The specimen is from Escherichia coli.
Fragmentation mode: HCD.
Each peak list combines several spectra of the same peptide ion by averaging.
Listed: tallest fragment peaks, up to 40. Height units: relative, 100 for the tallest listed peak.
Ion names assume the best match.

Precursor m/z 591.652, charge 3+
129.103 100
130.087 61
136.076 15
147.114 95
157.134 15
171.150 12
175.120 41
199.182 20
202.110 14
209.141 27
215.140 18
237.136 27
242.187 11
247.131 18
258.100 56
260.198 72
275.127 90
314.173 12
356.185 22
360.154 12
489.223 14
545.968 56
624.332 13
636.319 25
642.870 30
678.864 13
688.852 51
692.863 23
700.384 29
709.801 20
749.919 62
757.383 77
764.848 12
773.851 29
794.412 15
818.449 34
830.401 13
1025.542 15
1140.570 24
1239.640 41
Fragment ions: y1 at 147.114, y2 at 260.198, y11++ at 642.870, y12++ at 700.384, y13++ at 749.919, y14++ at 818.449, y14+++ at 545.968, b2 at 275.127, b4 at 489.223, b11++ at 636.319, b12++ at 692.863, b13++ at 757.383, y1-H2O at 129.103, y1-NH3 at 130.087, y2-H2O at 242.187, b3-H2O at 356.185, b9-NH3 at 1025.542, b10-NH3 at 1140.570, a2 at 247.131, internal HV-CO at 209.141, internal HV at 237.136, internal VDV at 314.173
Candidates, best first:
1. HHVDVGQIRDNLEIK	99%
Modifications: none | Calculated mass: 1771.9329 Da | Intensity explained: 69% | Source protein: Pyridoxal phosphate phosphatase YigL (yigL, P27848) | Organism: Escherichia coli